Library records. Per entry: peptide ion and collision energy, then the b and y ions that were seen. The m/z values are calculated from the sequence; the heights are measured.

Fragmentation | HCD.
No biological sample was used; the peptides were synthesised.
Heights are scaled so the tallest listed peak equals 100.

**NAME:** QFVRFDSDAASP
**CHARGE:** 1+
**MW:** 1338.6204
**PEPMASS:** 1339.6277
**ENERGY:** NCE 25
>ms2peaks
531.304  5 <b(4)>
793.399  63 <b(6)>
995.458  100 <b(8)>
1066.495  5 <b(9)>
1137.532  9 <b(10)>
1224.564  27 <b(11)>

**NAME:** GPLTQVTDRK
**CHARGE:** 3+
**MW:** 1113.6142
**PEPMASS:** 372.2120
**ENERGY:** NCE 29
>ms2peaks
147.113  9 <y(1)>
152.111  15 <y(2)^2>
155.081  49 <b(2)>
260.148  7 <y(4)^2>
268.166  8 <b(3)>
303.214  27 <y(2)>
309.682  2 <y(5)^2>
369.213  5 <b(4)>
373.711  11 <y(6)^2>
418.241  22 <y(3)>
424.235  37 <y(7)^2>
480.777  22 <y(8)^2>
497.272  5 <b(5)>
519.289  100 <y(4)>
529.304  1 <y(9)^2>
618.357  66 <y(5)>
746.416  29 <y(6)>
812.415  1 <b(8)>
847.463  14 <y(7)>

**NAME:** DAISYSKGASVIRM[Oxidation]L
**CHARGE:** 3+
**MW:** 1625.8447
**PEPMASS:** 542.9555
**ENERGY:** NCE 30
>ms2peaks
132.102  7 <y(1)>
187.071  21 <b(2)>
279.137  2 <y(2)>
300.155  8 <b(3)>
387.187  3 <b(4)>
435.238  5 <y(3)>
495.792  8 <y(9)^2>
539.308  17 <y(10)^2>
548.323  11 <y(4)>
620.840  21 <y(11)^2>
647.391  4 <y(5)>
664.356  100 <y(12)^2>
720.898  25 <y(13)^2>
734.423  8 <y(6)>
748.382  1 <b(14)^2>
805.460  3 <y(7)>
862.482  19 <y(8)>
893.436  2 <b(9)>
980.468  1 <b(10)>
990.576  2 <y(9)>
1077.609  3 <y(10)>

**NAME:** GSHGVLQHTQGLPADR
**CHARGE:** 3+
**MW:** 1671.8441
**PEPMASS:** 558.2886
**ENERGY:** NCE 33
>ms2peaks
145.061  11 <b(2)>
175.119  100 <y(1)>
282.120  29 <b(3)>
339.141  19 <b(4)>
408.709  39 <b(8)^2>
438.210  20 <b(5)>
458.236  93 <y(4)>
459.233  47 <b(9)^2>
497.757  56 <y(9)^2>
523.262  29 <b(10)^2>
551.294  15 <b(6)>
551.773  13 <b(11)^2>
618.328  25 <y(11)^2>
628.341  94 <y(6)>
679.352  34 <b(7)>
696.373  93 <y(13)^2>
756.400  85 <y(7)>
857.448  62 <y(8)>
994.506  27 <y(9)>

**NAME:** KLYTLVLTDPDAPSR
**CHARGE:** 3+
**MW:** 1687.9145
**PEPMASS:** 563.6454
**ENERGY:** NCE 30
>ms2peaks
175.119  3 <y(1)>
180.106  1 <y(3)^2>
242.186  1 <b(2)>
262.151  1 <y(2)>
321.664  100 <y(6)^2>
359.204  17 <y(3)>
359.729  3 <b(6)^2>
379.177  10 <y(7)^2>
405.250  3 <b(3)>
416.271  2 <b(7)^2>
430.241  36 <y(4)>
466.794  3 <b(8)^2>
486.243  1 <y(9)^2>
506.297  4 <b(4)>
545.268  22 <y(5)>
619.381  25 <b(5)>
642.321  98 <y(6)>
718.450  65 <b(6)>
757.348  21 <y(7)>
831.534  22 <b(7)>
858.395  16 <y(8)>
932.582  6 <b(8)>
971.479  4 <y(9)>
1047.609  13 <b(9)>

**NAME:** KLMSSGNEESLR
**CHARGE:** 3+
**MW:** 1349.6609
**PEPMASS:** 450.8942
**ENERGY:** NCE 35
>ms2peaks
175.119  45 <y(1)>
188.121  2 <y(3)^2>
242.186  6 <b(2)>
288.203  20 <y(2)>
373.227  17 <b(3)>
374.185  1 <y(6)^2>
375.235  100 <y(3)>
424.203  1 <b(8)^2>
460.259  6 <b(4)>
504.278  49 <y(4)>
547.291  5 <b(5)>
604.312  11 <b(6)>
633.320  20 <y(5)>
718.355  10 <b(7)>
747.363  3 <y(6)>
804.385  1 <y(7)>
847.398  3 <b(8)>
978.449  1 <y(9)>

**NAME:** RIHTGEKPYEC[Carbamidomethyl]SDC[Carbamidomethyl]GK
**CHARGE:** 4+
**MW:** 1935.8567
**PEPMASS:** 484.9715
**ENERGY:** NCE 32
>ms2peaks
147.113  45 <y(1)>
204.129  76 <b(3)^2>
204.134  76 <y(2)>
254.653  17 <b(4)^2>
270.192  34 <b(2)>
347.685  16 <b(6)^2>
364.165  100 <y(3)>
404.544  12 <b(10)^3>
407.251  68 <b(3)>
411.733  10 <b(7)^2>
479.192  27 <y(4)>
525.240  14 <b(13)^3>
541.791  11 <b(9)^2>
566.224  54 <y(5)>
606.312  15 <b(10)^2>
622.258  17 <y(10)^2>
686.327  11 <b(11)^2>
694.363  27 <b(6)>
715.290  8 <y(12)^2>
726.255  51 <y(6)>
765.814  9 <y(13)^2>
787.357  11 <b(13)^2>
855.297  15 <y(7)>

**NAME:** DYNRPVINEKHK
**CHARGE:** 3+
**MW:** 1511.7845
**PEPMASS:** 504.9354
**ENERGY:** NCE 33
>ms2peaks
147.113  65 <y(1)>
275.124  14 <b(4)^2>
279.098  14 <b(2)>
284.172  40 <y(2)>
323.651  24 <b(5)^2>
541.309  11 <y(4)>
549.242  28 <b(4)>
617.854  100 <y(10)^2>
655.352  51 <y(5)>
699.386  10 <y(11)^2>
745.363  69 <b(6)>
768.436  22 <y(6)>
858.447  14 <b(7)>

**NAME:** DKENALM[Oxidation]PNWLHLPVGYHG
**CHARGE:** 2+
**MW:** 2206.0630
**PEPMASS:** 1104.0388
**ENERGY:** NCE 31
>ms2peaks
213.098  41 <y(2)>
244.129  9 <b(2)>
373.172  7 <b(3)>
376.162  6 <y(3)>
433.183  23 <y(4)>
532.251  8 <y(5)>
558.252  8 <b(5)>
629.304  100 <y(6)>
671.336  13 <b(6)>
742.388  25 <y(7)>
818.371  14 <b(7)>
879.447  18 <y(8)>
992.531  9 <y(9)>
1046.525  6 <y(18)^2>
1178.611  12 <y(10)>
1389.706  42 <y(12)>
1465.689  7 <b(12)>
1536.742  6 <y(13)>
1578.773  11 <b(13)>

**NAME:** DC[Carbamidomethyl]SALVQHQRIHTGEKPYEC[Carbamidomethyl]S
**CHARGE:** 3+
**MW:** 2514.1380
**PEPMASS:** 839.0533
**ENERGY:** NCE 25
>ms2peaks
266.081  67 <y(2)>
276.065  59 <b(2)>
363.097  19 <b(3)>
395.123  18 <y(3)>
434.134  41 <b(4)>
547.218  46 <b(5)>
558.186  3 <y(4)>
598.285  19 <b(10)^2>
604.256  12 <y(10)^2>
646.286  25 <b(6)>
654.828  25 <b(11)^2>
655.239  64 <y(5)>
723.357  57 <b(12)^2>
738.849  30 <y(12)^2>
773.881  14 <b(13)^2>
783.334  12 <y(6)>
802.878  46 <y(13)^2>
866.913  19 <b(15)^2>
871.407  85 <y(14)^2>
911.404  10 <b(8)>
912.377  7 <y(7)>
930.960  69 <b(16)^2>
935.437  93 <y(15)^2>
969.398  12 <y(8)>
979.487  6 <b(17)^2>
984.971  100 <y(16)^2>
1039.463  7 <b(9)>
1041.513  67 <y(17)^2>
1061.018  30 <b(18)^2>
1070.446  21 <y(9)>
1077.031  42 <y(18)^2>
1120.547  76 <y(19)^2>
1125.540  52 <b(19)^2>
1207.505  13 <y(10)>

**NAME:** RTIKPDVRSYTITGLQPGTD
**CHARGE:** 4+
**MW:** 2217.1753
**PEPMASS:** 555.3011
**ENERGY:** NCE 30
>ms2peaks
134.045  26 <y(1)>
186.124  3 <b(3)^2>
235.092  21 <y(2)>
292.114  4 <y(3)>
351.877  1 <b(9)^3>
356.211  2 <b(6)^2>
371.240  3 <b(3)>
389.167  79 <y(4)>
406.231  1 <b(10)^3>
439.914  13 <b(11)^3>
477.609  6 <b(12)^3>
483.796  1 <b(8)^2>
499.335  2 <b(4)>
511.291  12 <b(13)^3>
530.298  22 <b(14)^3>
567.993  9 <b(15)^3>
608.844  3 <b(10)^2>
610.679  7 <b(16)^3>
659.367  23 <b(11)^2>
711.415  13 <b(6)>
715.909  25 <b(12)^2>
766.433  15 <b(13)^2>
794.944  100 <b(14)^2>
851.486  42 <b(15)^2>
915.515  8 <b(16)^2>

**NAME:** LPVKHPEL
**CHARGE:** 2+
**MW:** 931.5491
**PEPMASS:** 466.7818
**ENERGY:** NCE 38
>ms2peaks
132.102  19 <y(1)>
211.144  19 <b(2)>
261.145  10 <y(2)>
310.213  5 <b(3)>
358.197  100 <y(3)>
361.713  1 <y(6)^2>
401.235  5 <b(7)^2>
410.240  42 <y(7)^2>
438.307  7 <b(4)>
495.256  35 <y(4)>
575.366  3 <b(5)>
623.351  34 <y(5)>
722.420  40 <y(6)>
801.462  2 <b(7)>
819.472  21 <y(7)>

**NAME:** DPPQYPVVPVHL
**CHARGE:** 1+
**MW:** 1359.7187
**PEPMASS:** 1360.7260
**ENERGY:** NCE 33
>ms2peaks
213.087  8 <b(2)>
269.161  54 <y(2)>
310.140  5 <b(3)>
368.229  4 <y(3)>
438.198  30 <b(4)>
465.282  100 <y(4)>
564.350  22 <y(5)>
601.262  48 <b(5)>
698.314  6 <b(6)>
760.472  47 <y(7)>
797.383  12 <b(7)>
896.451  59 <b(8)>
923.535  10 <y(8)>
1051.594  4 <y(9)>
1092.572  4 <b(10)>
1148.646  10 <y(10)>
1229.631  4 <b(11)>
1245.699  100 <y(11)>